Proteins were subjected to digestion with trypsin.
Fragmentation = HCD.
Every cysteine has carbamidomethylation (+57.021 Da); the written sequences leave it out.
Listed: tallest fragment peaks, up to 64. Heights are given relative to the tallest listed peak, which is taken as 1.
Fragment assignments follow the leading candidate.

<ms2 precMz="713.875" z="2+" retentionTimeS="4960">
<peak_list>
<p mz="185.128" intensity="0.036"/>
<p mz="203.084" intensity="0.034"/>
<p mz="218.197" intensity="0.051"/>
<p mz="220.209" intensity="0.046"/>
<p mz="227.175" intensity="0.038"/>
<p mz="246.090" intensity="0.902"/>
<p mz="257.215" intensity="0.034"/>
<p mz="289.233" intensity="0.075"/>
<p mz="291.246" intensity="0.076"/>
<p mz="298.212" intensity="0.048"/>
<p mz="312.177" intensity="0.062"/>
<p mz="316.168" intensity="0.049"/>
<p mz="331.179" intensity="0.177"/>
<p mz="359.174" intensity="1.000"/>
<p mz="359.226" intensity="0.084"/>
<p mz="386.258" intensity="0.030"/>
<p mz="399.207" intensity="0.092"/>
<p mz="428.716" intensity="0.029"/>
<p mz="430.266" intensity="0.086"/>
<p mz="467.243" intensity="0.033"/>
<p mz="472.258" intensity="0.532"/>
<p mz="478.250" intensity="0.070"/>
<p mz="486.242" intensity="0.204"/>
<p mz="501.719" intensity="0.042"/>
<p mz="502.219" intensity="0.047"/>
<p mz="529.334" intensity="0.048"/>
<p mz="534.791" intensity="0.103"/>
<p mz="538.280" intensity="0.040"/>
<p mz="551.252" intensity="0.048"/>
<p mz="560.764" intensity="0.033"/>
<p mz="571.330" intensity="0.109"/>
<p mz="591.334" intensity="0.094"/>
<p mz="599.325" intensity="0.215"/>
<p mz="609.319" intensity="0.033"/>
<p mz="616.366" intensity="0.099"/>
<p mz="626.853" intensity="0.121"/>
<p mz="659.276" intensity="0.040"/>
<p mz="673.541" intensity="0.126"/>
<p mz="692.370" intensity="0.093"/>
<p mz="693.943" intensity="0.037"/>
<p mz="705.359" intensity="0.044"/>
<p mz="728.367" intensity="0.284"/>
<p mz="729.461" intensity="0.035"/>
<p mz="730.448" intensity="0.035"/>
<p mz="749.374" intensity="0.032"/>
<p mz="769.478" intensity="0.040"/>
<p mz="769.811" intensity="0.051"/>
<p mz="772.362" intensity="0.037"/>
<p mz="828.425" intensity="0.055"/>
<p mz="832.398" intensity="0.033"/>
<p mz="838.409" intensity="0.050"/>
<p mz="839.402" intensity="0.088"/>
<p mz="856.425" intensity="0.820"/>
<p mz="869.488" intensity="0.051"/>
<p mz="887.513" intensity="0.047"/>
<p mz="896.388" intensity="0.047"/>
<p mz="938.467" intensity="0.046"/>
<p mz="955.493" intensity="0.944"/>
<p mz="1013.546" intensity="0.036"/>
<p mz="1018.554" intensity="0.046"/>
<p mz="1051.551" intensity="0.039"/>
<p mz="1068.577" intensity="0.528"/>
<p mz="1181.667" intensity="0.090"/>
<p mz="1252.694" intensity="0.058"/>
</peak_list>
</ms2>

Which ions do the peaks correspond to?
312.177 (y2 +HR) | 399.207 (y3 +S) | 486.242 (y4 +S) | 599.325 (y5 +L) | 728.367 (y6 +E) | 856.425 (y7 +Q) | 428.716 (y7^2+) | 955.493 (y8 +V) | 478.250 (y8^2+) | 1068.577 (y9 +L) | 534.791 (y9^2+) | 1181.667 (y10 +L) | 591.334 (y10^2+) | 1252.694 (y11 +A) | 626.853 (y11^2+) | 246.090 (b2 +[Carbamyl]-MA) | 359.174 (b3 +L) | 472.258 (b4 +L) | 571.330 (b5 +V) | 828.425 (b7 +QE) | 838.409 (y7-H2O) | 839.402 (y7-NH3) | 938.467 (y8-NH3) | 1051.551 (y9-NH3) | 331.179 (a3) | 705.359 (precursor-NH3^2+) | 185.128 (int(AL)) | 227.175 (int(LL)) | 298.212 (int(ALL))

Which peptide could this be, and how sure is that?
[Carbamyl]-MALLVQELSSHR
Conf.: secure